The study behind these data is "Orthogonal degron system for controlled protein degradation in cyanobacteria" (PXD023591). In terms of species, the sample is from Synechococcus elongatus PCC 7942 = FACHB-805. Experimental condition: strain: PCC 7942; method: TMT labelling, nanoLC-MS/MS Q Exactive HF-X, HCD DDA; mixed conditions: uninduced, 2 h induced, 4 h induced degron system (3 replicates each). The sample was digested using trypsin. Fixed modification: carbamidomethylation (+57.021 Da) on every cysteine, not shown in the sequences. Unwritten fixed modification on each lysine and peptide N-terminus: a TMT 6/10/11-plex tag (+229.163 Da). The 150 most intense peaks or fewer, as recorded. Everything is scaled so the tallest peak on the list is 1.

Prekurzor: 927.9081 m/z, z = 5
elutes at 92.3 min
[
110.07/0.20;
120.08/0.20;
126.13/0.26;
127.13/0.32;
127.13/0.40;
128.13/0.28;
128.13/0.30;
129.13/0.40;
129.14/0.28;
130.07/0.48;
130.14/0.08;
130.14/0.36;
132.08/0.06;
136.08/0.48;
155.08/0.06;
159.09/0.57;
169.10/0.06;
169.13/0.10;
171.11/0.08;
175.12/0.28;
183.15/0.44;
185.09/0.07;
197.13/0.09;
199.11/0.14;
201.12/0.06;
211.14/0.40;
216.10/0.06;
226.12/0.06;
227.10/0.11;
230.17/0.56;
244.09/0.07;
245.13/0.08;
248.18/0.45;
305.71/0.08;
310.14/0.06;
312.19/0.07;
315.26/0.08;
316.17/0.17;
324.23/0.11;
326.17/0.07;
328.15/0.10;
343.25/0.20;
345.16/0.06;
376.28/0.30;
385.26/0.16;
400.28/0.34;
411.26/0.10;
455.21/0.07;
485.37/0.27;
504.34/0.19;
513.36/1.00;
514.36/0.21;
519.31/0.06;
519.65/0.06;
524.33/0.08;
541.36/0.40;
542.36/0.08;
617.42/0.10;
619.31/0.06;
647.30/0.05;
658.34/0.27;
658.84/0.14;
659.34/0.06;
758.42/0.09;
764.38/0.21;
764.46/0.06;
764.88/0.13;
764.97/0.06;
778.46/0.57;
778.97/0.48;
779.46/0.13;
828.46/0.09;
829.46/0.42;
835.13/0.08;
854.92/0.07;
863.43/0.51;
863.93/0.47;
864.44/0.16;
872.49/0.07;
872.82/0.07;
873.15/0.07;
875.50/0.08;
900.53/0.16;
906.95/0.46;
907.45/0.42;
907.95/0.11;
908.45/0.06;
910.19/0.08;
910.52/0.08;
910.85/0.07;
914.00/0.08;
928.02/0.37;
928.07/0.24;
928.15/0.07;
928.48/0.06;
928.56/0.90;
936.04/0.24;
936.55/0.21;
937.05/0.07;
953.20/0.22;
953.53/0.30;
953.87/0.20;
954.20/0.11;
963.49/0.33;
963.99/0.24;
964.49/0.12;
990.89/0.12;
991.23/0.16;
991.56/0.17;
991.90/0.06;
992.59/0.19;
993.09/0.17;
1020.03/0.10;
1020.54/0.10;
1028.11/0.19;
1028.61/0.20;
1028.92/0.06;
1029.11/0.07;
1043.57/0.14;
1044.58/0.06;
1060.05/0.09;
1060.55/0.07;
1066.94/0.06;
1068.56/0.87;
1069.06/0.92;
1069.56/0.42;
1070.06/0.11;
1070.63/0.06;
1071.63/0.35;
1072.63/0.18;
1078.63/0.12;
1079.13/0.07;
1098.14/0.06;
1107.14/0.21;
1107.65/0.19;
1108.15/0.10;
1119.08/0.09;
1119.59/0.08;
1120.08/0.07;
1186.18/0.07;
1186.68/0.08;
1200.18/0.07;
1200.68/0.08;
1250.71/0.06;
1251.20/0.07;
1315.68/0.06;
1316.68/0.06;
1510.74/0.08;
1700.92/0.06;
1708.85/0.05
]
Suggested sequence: LGIPPAYEQKPFALATGWTPLLSPTPDQESMAIDRPIR
Conf.: 99%
Modified residues: only the fixed ones; Formula: C207[13C]8H338N50[15N]2O59S; Calculated mass: 4634.4977 Da; Error: +1.4 ppm; Matched intensity: 71%; Backbone bonds with an ion: 21 of 37; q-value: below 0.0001; Observed mass: 4634.504 Da
Ions assigned: 513.36 b3, 1069.06 y19²⁺ iso1, 1068.56 y19²⁺, 778.46 b10²⁺, 159.09 imm. W, 230.17 tag ion, 863.43 y15²⁺, 136.08 imm. Y, 778.97 b10²⁺ iso1, 863.93 y15²⁺ iso1, 906.95 y16²⁺, 183.15 IP-CO internal, 1069.56 y19²⁺ iso2, 907.45 y16²⁺ iso1, 541.36 y4, 129.13 tag reporter, 211.14 IP internal, 127.13 tag reporter, 130.14 tag reporter, 400.28 b2, 963.49 y17²⁺, 127.13 tag reporter, 128.13 tag reporter, 175.12 y1, 128.13 tag reporter, 129.14 tag reporter, 658.34 y11²⁺, 485.37 a3, 126.13 tag reporter, 963.99 y17²⁺ iso1, 936.04 b13²⁺, 514.36 b3 iso1, 936.55 b13²⁺ iso1, 764.38 y13²⁺, 1107.14 b17²⁺, 343.25 b1, 120.08 imm. F, 1028.61 b15²⁺ iso1, 992.59 b14²⁺, 1028.11 b15²⁺, 1107.65 b17²⁺ iso1, 316.17 PFA internal, 993.09 b14²⁺ iso1, 385.26 y3, 864.44 y15²⁺ iso2, 900.53 b12²⁺, 658.84 y11²⁺ iso1, 199.11 TP internal, 764.88 y13²⁺ iso1, 779.46 b10²⁺ iso2, 964.49 y17²⁺ iso2, 1078.63 b16²⁺, 1070.06 y19²⁺ iso3, 324.23 PLL internal, 907.95 y16²⁺ iso2, 1108.15 b17²⁺ iso2, 1020.03 y18²⁺, 411.26 PLLS internal, 1020.54 y18²⁺ iso1, 1119.08 y20²⁺, 1060.05 y19-NH3²⁺, 1119.59 y20²⁺ iso1, 1200.68 b18²⁺ iso1, 130.14 tag reporter, 542.36 y4 iso1, 1510.74 y13-NH3, 315.26 a1, 245.13 PF internal, 171.11 GI internal, 524.33 y4-NH3, 1029.11 b15²⁺ iso2, 854.92 y15-NH3²⁺, 1079.13 b16²⁺ iso1, 937.05 b13²⁺ iso2, 185.09 SP internal, 1060.55 y19-NH3²⁺ iso1, 244.09 DQ internal, 1200.18 b18²⁺, 1251.20 b19²⁺ iso1, 312.19 TPL internal, 1098.14 b17-H2O²⁺, 1316.68 y11 iso1, 1250.71 b19²⁺, 908.45 y16²⁺ iso3, 169.10 PA internal, 216.10 DQ-CO internal, 1315.68 y11, 659.34 y11²⁺ iso2, 201.12 LS internal, 345.16 TGW internal, 1708.85 y15-NH3